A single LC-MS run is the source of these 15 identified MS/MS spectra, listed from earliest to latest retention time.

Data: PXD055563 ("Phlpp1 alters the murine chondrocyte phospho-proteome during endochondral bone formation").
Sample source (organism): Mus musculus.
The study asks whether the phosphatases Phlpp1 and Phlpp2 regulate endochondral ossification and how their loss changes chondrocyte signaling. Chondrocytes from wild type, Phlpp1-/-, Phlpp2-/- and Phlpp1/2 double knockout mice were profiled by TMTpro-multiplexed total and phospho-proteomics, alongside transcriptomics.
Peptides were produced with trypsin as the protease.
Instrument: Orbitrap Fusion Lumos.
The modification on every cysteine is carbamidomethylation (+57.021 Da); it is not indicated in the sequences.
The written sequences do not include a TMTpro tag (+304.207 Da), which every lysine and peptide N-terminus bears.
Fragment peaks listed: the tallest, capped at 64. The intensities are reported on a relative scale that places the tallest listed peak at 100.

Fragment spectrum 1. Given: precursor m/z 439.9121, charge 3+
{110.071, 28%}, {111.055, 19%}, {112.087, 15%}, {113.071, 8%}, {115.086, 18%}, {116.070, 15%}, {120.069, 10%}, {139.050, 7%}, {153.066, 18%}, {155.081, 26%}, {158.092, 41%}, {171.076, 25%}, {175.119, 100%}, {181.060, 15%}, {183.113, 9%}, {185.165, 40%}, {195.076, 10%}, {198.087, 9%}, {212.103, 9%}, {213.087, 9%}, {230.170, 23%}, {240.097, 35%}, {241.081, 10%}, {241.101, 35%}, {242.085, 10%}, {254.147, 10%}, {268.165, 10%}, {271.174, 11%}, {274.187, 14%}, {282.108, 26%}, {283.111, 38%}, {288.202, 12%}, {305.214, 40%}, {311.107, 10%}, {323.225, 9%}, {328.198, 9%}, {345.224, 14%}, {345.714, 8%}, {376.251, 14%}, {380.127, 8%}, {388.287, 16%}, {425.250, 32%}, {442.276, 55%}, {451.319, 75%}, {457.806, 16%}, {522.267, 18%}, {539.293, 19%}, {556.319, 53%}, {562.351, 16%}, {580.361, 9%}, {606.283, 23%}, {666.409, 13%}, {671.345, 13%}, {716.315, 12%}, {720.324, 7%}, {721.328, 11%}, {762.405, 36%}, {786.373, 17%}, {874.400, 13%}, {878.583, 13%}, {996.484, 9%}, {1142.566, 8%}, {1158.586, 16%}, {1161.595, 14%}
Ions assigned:
mz,ion
175.119,y1+ +R
288.202,y2+ +L
345.224,y3+ +G
442.276,y4+ +P
556.319,y5+ +N
671.345,y6+ +D
786.373,y7+ +D
376.251,b1+ +A
762.405,b4+ +RDD
158.092,y1-NH3+
271.174,y2-NH3+
328.198,y3-NH3+
425.250,y4-NH3+
539.293,y5-NH3+
268.165,int PGL
112.087,immonium R-NH3
305.214,cleaved tag
Hits:
#1 ARDDNPGLR 99%

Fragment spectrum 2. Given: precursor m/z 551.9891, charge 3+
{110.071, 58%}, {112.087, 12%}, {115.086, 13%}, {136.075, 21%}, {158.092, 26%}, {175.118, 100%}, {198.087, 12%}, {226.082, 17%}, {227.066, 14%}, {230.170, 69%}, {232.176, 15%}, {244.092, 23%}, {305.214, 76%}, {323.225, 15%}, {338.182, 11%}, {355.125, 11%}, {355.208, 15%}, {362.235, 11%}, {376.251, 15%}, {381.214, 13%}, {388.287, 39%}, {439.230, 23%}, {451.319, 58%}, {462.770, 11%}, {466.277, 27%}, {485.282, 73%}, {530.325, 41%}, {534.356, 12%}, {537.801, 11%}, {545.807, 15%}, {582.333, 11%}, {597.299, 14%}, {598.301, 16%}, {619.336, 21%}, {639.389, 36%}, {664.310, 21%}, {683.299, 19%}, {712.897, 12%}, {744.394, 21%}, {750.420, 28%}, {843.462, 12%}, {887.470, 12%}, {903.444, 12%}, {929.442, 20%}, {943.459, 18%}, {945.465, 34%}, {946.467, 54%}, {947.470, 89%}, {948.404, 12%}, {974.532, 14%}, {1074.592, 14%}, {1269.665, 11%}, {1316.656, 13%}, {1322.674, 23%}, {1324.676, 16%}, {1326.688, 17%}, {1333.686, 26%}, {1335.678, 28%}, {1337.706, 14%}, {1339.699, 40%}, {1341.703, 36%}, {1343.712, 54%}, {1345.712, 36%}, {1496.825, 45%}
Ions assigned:
mz,ion
451.319,y1+ +K
362.235,b1+ +G
381.214,b4++ +RNE
974.532,b6+ +VN
534.356,y2-H2O+
744.394,b4-NH3+
843.462,b5-NH3+
112.087,immonium R-NH3
305.214,cleaved tag
Hits:
#1 GRNEVNQTK 90%

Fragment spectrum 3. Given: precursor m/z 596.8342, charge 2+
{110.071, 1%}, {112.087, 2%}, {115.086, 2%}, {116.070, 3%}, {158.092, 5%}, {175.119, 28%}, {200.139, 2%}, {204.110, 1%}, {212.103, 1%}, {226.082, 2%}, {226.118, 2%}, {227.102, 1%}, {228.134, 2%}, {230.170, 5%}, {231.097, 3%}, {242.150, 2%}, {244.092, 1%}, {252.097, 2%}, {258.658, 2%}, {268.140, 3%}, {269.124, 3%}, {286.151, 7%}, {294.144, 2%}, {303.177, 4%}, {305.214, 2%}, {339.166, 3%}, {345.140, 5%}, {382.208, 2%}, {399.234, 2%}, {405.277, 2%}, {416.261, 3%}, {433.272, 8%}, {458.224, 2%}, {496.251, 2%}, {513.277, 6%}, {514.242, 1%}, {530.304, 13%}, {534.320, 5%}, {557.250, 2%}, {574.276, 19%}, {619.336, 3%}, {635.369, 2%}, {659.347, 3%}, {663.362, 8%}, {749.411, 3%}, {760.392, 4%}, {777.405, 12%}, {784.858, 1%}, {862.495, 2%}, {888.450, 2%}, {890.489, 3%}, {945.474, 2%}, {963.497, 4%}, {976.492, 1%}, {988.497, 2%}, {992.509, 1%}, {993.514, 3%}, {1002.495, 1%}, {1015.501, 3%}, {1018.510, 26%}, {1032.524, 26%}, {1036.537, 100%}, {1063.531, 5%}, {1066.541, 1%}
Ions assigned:
mz,ion
175.119,y1+ +R
303.177,y2+ +Q
416.261,y3+ +L
530.304,y4+ +N
659.347,y5+ +E
760.392,y6+ +T
433.272,b1+ +Q
534.320,b2+ +T
663.362,b3+ +E
777.405,b4+ +N
890.489,b5+ +L
158.092,y1-NH3+
286.151,y2-NH3+
399.234,y3-NH3+
513.277,y4-NH3+
405.277,a1+
635.369,a3+
749.411,a4+
862.495,a5+
345.140,int TEN
458.224,int TENL
112.087,immonium R-NH3
305.214,cleaved tag
Hits:
#1 QTENLQR 99%

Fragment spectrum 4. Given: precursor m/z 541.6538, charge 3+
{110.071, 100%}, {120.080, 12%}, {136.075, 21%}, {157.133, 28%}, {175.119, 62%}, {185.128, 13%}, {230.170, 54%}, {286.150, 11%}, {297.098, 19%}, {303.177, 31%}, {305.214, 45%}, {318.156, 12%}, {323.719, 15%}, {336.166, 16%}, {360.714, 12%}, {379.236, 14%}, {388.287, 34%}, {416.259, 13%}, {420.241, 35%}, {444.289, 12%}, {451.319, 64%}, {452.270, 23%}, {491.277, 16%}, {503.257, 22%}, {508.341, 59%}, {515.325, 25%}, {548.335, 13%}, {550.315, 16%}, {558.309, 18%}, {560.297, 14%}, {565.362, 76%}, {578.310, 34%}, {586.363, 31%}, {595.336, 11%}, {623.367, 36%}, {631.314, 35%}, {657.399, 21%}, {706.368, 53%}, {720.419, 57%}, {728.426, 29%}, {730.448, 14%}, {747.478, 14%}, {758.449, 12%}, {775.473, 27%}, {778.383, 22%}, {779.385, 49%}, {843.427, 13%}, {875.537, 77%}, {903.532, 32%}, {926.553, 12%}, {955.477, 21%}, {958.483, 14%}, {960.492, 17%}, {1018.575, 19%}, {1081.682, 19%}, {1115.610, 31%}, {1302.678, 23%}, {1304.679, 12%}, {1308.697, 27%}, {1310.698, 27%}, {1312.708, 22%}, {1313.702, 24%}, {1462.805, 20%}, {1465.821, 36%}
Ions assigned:
mz,ion
451.319,y1+ +K
508.341,y2+ +G
623.367,y3+ +D
720.419,y4+ +P
360.714,y4++
775.473,b5+
903.532,b6+ +Q
452.270,b6++
1115.610,b8+ +PD
558.309,b8++
515.325,b2-NH3+
586.363,b3-NH3+
657.399,b4-NH3+
758.449,b5-NH3+
379.236,b5-H2O++
578.310,b9-NH3++
747.478,a5+
875.537,a6+
305.214,cleaved tag
Hits:
#1 RAAATQPDGK 99%

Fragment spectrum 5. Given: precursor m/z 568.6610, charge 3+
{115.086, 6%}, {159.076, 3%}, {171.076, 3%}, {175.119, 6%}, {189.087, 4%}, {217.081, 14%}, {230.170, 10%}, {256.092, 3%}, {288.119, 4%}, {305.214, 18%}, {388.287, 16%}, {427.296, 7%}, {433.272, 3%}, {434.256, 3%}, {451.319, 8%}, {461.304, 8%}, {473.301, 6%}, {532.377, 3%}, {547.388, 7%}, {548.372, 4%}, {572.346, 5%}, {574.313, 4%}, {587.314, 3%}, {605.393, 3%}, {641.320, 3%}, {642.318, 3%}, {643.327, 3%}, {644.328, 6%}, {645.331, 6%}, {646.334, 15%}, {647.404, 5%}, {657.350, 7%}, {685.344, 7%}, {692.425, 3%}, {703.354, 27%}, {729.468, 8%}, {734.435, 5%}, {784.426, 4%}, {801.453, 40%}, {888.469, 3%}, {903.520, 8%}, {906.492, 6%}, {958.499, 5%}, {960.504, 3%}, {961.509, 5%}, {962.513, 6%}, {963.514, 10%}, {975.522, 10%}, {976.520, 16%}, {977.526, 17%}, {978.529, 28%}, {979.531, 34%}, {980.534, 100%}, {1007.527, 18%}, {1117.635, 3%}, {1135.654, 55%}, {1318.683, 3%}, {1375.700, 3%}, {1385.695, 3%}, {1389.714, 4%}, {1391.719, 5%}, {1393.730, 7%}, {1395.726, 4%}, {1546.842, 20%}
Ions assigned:
mz,ion
451.319,y1+ +K
548.372,y2+ +P
605.393,y3+ +G
692.425,y4+ +S
903.520,y6+ +PN
433.272,b1+ +Q
801.453,b4+ +RPD
572.346,b2-NH3+
784.426,b4-NH3+
305.214,cleaved tag
Hits:
#1 QRPDPNSGPK 90%

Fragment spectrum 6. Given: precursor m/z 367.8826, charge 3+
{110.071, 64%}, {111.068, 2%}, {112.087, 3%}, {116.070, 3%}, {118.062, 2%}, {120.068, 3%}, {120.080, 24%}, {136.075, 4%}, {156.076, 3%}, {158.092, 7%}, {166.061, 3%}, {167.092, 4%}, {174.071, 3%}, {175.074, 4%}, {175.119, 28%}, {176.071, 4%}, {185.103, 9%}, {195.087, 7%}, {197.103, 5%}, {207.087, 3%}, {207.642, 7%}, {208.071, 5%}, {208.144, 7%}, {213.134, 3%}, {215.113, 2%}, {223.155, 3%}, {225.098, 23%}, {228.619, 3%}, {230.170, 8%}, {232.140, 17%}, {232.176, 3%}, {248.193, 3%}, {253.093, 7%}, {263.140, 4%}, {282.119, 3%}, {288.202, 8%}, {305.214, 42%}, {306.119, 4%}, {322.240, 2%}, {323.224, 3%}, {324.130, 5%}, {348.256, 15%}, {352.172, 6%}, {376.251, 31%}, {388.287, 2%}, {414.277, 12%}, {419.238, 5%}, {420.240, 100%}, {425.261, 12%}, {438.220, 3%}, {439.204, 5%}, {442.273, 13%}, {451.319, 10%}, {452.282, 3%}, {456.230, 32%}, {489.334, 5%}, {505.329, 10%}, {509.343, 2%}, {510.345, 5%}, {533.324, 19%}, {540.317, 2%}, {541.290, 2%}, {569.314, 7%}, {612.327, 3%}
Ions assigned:
mz,ion
175.119,y1+ +R
232.140,y2+ +G
185.103,y3++ +H
456.230,y4+ +S
228.619,y4++
569.314,y5+ +L
420.240,b1+ +D
533.324,b2+ +I
158.092,y1-NH3+
215.113,y2-NH3+
352.172,y3-NH3+
438.220,y4-H2O+
439.204,y4-NH3+
505.329,a2+
167.092,int HG-CO
195.087,int HG
197.103,int SH-CO
207.087,int SH-H2O
225.098,int SH
282.119,int SHG
110.071,immonium H
112.087,immonium R-NH3
305.214,cleaved tag
Hits:
#1 DILSHGR 99%

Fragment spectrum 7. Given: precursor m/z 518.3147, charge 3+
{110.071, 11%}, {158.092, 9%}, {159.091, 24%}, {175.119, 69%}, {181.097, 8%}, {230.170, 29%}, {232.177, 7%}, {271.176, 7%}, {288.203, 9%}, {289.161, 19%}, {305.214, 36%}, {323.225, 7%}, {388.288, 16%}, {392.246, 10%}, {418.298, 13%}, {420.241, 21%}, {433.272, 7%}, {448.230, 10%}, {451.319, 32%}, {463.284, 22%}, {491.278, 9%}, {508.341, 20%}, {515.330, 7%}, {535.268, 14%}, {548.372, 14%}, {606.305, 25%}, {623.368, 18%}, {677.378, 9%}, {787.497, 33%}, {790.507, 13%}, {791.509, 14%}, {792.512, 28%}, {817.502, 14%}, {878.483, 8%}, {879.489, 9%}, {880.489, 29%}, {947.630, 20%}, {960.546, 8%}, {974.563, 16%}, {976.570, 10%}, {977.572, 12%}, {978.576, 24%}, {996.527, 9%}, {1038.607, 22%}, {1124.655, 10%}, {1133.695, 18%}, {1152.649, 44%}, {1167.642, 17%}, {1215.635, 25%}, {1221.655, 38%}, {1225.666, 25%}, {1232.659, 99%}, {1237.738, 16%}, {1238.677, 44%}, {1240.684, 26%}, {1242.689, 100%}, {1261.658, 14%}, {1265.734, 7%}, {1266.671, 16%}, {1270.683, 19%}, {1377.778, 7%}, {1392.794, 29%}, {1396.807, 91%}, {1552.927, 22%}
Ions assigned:
mz,ion
175.119,y1+ +R
288.203,y2+ +I
515.330,y4+ +NI
947.630,y5+ +K
1133.695,y7+ +AD
420.241,b1+ +D
491.278,b2+ +A
606.305,b3+ +D
1038.607,b4+ +K
1152.649,b5+ +N
1265.734,b6+ +I
158.092,y1-NH3+
271.176,y2-NH3+
392.246,a1+
463.284,a2+
1124.655,a5+
1237.738,a6+
1552.927,p+
305.214,cleaved tag
Hits:
#1 DADKNIIR 99%

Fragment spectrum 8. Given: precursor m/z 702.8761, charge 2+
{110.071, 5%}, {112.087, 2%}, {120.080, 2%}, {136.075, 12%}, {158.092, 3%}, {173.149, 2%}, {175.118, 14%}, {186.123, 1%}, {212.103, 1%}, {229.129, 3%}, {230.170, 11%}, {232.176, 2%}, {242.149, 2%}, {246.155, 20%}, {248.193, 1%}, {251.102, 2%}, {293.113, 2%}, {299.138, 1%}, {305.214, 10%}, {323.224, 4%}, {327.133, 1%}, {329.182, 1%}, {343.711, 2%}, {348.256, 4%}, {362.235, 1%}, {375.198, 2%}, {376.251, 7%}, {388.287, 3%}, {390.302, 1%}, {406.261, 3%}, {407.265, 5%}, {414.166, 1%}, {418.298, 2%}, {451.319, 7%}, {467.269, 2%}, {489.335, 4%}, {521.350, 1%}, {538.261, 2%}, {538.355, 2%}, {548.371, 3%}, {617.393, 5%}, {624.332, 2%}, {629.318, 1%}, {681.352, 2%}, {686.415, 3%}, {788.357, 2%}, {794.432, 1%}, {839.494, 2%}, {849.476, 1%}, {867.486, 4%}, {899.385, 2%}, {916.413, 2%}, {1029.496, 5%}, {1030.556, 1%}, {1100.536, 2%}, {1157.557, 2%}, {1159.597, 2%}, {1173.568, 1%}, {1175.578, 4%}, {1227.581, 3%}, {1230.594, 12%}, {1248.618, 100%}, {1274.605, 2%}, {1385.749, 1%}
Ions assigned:
mz,ion
175.118,y1+ +R
246.155,y2+ +A
375.198,y3+ +E
538.261,y4+ +Y
788.357,y6+ +SY
916.413,y7+ +Q
1029.496,y8+ +L
376.251,b1+ +A
489.335,b2+ +L
617.393,b3+ +Q
867.486,b5+ +SY
1030.556,b6+ +Y
1159.597,b7+ +E
158.092,y1-NH3+
229.129,y2-NH3+
899.385,y7-NH3+
686.415,b4-H2O+
849.476,b5-H2O+
348.256,a1+
839.494,a5+
329.182,int LQS
414.166,int SYY
112.087,immonium R-NH3
136.075,immonium Y
305.214,cleaved tag
Hits:
#1 ALQSYYEAR 99%

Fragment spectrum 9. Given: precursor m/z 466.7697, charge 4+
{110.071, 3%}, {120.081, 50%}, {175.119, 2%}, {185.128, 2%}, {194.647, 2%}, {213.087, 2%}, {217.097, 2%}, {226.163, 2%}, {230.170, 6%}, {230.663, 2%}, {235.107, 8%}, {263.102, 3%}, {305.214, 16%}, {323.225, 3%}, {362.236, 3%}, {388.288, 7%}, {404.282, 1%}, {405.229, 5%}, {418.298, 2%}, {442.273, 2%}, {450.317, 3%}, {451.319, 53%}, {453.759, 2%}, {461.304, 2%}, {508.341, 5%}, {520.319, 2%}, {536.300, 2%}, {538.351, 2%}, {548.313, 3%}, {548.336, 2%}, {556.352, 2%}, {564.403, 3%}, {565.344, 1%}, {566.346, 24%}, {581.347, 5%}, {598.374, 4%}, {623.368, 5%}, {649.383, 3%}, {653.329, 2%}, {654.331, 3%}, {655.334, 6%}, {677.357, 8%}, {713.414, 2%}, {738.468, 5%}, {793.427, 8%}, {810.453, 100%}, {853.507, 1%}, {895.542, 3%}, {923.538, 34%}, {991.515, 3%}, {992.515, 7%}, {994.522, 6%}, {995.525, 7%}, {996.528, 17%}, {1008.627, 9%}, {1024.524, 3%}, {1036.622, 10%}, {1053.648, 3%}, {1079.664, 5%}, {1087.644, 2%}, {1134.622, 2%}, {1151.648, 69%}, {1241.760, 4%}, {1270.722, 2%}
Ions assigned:
mz,ion
451.319,y1+ +K
226.163,y1++
566.346,y2+ +D
713.414,y3+ +F
442.273,b1+ +H
598.374,b2+ +R
810.453,b4+ +PD
923.538,b5+ +L
1036.622,b6+ +I
1151.648,b7+ +D
548.336,y2-H2O+
581.347,b2-NH3+
793.427,b4-NH3+
453.759,b5-NH3++
1134.622,b7-NH3+
895.542,a5+
1008.627,a6+
213.087,int PD
235.107,int DF-CO
263.102,int DF
110.071,immonium H
120.081,immonium F
305.214,cleaved tag
Hits:
#1 HRPDLIDFDK 99%

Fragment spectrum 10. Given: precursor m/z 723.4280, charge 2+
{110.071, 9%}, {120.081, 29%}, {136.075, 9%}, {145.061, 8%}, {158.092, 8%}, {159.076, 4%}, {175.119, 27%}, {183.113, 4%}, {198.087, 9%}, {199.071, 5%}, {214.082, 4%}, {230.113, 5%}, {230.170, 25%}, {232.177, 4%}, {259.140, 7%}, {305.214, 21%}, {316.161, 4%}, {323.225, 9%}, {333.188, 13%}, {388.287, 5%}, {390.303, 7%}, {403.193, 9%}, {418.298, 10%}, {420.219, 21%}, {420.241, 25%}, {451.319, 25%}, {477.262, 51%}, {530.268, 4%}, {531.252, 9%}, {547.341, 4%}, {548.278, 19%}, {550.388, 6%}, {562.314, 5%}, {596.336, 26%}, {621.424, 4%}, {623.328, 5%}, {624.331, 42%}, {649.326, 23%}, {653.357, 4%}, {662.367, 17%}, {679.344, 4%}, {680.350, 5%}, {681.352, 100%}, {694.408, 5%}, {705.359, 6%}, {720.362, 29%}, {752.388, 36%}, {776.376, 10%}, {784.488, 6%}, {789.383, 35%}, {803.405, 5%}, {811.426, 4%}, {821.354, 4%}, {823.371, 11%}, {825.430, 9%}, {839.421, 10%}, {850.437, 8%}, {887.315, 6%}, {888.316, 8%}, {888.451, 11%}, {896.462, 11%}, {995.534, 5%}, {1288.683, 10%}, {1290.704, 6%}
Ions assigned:
mz,ion
451.319,y1+ +K
550.388,y2+ +V
621.424,y3+ +A
784.488,y4+ +Y
418.298,b1+ +I
547.341,b2+ +E
662.367,b3+ +D
825.430,b4+ +Y
896.462,b5+ +A
995.534,b6+ +V
390.303,a1+
136.075,immonium Y
305.214,cleaved tag
Hits:
#1 IEDYAVK 90%

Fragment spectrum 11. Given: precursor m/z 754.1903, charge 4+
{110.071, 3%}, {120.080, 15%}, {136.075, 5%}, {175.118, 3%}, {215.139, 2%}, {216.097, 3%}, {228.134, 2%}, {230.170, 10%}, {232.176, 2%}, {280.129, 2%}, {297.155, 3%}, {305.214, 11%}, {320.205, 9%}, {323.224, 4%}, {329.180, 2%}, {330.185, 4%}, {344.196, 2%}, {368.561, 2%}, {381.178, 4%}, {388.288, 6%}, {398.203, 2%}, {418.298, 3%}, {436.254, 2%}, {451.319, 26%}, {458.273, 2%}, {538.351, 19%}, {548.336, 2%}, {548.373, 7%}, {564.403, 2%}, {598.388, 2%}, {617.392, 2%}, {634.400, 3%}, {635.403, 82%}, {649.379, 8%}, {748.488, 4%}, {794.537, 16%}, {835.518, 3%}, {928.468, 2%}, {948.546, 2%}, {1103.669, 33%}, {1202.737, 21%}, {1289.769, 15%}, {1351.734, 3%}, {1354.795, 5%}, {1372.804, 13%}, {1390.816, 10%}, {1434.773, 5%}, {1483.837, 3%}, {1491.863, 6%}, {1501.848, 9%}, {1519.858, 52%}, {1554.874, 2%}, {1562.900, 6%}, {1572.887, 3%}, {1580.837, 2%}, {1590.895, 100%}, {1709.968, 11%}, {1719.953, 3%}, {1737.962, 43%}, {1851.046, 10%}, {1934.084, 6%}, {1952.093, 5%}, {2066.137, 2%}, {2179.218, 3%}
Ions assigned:
mz,ion
451.319,y1+ +K
538.351,y2+ +S
635.403,y3+ +P
748.488,y4+ +I
835.518,y5+ +S
794.537,b2+ +GK
1103.669,b5+ +PPD
1202.737,b6+ +V
1289.769,b7+ +S
1390.816,b8+ +T
1519.858,b9+ +E
1590.895,b10+ +A
1737.962,b11+ +F
1851.046,b12+ +L
1952.093,b13+ +T
2066.137,b14+ +N
2179.218,b15+ +L
617.392,y3-H2O+
1372.804,b8-H2O+
1501.848,b9-H2O+
1572.887,b10-H2O+
1719.953,b11-H2O+
1934.084,b13-H2O+
1491.863,a9+
1562.900,a10+
1709.968,a11+
215.139,int LT
216.097,int TN
228.134,int NL
329.180,int LTN
120.080,immonium F
305.214,cleaved tag
Hits:
#1 GKPPDVSTEAFLTNLSIPSK 99%

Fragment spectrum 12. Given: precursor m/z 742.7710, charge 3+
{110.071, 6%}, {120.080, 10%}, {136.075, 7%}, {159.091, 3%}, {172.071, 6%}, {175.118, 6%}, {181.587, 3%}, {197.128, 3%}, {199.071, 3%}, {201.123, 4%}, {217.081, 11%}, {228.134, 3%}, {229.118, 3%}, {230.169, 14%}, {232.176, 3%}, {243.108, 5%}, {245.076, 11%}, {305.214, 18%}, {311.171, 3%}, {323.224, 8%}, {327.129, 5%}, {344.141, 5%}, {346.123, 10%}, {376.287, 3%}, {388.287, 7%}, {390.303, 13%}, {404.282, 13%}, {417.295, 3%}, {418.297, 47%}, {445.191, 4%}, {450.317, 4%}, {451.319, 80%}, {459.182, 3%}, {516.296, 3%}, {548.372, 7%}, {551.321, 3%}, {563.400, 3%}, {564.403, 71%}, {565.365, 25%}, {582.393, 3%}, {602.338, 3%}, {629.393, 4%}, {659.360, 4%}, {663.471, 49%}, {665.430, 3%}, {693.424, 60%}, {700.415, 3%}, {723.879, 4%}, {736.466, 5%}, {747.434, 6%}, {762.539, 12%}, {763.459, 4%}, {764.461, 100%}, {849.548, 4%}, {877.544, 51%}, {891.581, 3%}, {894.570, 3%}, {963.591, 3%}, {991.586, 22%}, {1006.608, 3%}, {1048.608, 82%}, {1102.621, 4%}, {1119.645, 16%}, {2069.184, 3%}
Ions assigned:
mz,ion
451.319,y1+ +K
564.403,y2+ +L
663.471,y3+ +V
762.539,y4+ +V
891.581,y5+ +E
1006.608,y6+ +D
418.297,b1+ +I
565.365,b2+ +F
693.424,b3+ +Q
764.461,b4+ +A
877.544,b5+ +L
991.586,b6+ +N
1048.608,b7+ +G
1119.645,b8+ +A
747.434,b4-NH3+
1102.621,b8-NH3+
390.303,a1+
665.430,a3+
736.466,a4+
849.548,a5+
963.591,a6+
172.071,int NG
199.071,int TD-H2O
201.123,int EV-CO
217.081,int TD
228.134,int LN
229.118,int EV
243.108,int NGA
245.076,int DE
346.123,int TDE
445.191,int TDEV
120.080,immonium F
305.214,cleaved tag
Hits:
#1 IFQALNGATDEVVLK 99%

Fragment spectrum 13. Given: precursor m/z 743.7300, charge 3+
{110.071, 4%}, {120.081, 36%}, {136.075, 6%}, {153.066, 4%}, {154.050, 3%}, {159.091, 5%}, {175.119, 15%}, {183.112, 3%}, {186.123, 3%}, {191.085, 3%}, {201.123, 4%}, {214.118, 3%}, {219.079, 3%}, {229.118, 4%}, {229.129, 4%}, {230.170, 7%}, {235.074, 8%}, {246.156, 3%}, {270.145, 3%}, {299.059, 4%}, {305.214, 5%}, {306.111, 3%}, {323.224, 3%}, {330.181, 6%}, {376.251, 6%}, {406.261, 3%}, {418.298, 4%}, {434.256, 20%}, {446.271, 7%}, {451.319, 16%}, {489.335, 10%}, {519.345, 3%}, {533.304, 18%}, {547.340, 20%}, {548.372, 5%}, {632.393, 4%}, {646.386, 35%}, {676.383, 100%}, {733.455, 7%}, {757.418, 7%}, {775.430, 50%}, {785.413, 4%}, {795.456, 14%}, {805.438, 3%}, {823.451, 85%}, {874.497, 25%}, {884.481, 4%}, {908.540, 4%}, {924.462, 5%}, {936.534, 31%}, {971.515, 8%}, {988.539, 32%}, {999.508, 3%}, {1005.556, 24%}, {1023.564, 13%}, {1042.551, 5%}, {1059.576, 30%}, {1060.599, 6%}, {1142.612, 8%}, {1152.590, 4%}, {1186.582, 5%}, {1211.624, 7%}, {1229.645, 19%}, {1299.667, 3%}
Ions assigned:
mz,ion
175.119,y1+ +R
246.156,y2+ +A
446.271,y4+ +SL
533.304,y5+ +S
646.386,y6+ +L
775.430,y7+ +E
874.497,y8+ +V
988.539,y9+ +N
1059.576,y10+ +A
434.256,b1+ +E
547.340,b2+ +L
676.383,b3+ +E
823.451,b4+ +F
936.534,b5+ +L
1023.564,b6+ +S
229.129,y2-NH3+
757.418,y7-H2O+
971.515,y9-NH3+
1042.551,y10-NH3+
1142.612,y11-CH4SO+
1229.645,y12-CH4SO+
805.438,b4-H2O+
1005.556,b6-H2O+
1152.590,b7-H2O+
406.261,a1+
519.345,a2+
795.456,a4+
908.540,a5+
183.112,int LS-H2O
186.123,int NV-CO
191.085,int M[+15.9949]A-CO
201.123,int LS
214.118,int NV
219.079,int M[+15.9949]A
229.118,int VE
235.074,int SM[+15.9949]
306.111,int SM[+15.9949]A
120.081,immonium F
305.214,cleaved tag
Hits:
#1 ELEFLSM[+15.9949]ANVELSSLAR 99%

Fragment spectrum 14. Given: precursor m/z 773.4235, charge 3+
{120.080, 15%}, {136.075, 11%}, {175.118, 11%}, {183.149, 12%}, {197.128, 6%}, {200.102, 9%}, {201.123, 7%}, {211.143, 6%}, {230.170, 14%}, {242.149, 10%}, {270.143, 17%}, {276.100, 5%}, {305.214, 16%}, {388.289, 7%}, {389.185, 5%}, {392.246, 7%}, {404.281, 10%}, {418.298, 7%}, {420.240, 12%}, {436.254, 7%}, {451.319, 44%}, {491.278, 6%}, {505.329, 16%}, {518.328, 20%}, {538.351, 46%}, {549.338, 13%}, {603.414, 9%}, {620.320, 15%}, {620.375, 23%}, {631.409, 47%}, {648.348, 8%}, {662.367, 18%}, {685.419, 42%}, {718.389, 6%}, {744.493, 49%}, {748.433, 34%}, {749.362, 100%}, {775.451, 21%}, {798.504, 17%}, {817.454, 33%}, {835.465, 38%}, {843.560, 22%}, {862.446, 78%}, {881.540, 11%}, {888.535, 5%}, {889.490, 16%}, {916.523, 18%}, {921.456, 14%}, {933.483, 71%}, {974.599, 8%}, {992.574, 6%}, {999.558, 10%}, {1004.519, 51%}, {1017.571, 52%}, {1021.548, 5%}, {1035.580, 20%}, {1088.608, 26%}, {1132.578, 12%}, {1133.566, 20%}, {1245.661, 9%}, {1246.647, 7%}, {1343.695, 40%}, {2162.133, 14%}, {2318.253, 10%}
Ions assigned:
mz,ion
451.319,y1+ +K
538.351,y2+ +S
685.419,y3+ +F
798.504,y4+ +L
420.240,b1+ +D
491.278,b2+ +A
620.320,b3+ +E
749.362,b4+ +E
862.446,b5+ +L
933.483,b6+ +A
1004.519,b7+ +A
1132.578,b8+ +Q
1245.661,b9+ +L
881.540,y5-CH4SO+
392.246,a1+
2318.253,p+
389.185,int LQM[+15.9949]
120.080,immonium F
305.214,cleaved tag
Hits:
#1 DAEELAAQLQM[+15.9949]LFSK 99%

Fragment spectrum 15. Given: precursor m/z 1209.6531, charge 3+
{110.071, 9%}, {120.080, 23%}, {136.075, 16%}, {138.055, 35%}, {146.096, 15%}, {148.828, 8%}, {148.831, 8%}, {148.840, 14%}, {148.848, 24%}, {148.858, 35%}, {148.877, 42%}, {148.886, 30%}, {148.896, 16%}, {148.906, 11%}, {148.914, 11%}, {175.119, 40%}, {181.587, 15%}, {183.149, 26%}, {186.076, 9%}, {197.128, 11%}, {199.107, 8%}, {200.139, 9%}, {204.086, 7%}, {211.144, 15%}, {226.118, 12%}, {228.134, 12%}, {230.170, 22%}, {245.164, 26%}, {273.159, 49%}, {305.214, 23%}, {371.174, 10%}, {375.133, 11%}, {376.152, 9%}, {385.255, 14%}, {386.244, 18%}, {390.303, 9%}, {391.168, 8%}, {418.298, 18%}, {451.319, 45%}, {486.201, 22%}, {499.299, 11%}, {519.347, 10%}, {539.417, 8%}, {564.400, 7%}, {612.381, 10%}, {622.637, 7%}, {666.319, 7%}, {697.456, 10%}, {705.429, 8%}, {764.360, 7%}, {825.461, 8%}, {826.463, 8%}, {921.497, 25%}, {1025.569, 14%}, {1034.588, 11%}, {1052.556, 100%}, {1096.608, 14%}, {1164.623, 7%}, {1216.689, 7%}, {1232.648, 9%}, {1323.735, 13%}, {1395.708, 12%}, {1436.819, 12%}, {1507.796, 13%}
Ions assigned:
mz,ion
175.119,y1+ +R
385.255,y3+ +PL
499.299,y4+ +N
612.381,y5+ +L
1025.569,y9+
1096.608,y10+ +A
1323.735,y12+ +NL
1436.819,y13+ +I
418.298,b1+ +I
519.347,b2+ +T
705.429,b3+ +W
921.497,b5+ +SE
1034.588,b6+ +L
1507.796,b11+
1232.648,b8-H2O+
390.303,a1+
371.174,int PLC
375.133,int CDV
486.201,int PLCD
305.214,cleaved tag
Hits:
#1 ITWSELSESGLPLCDVVINLAGENILNPLR 90%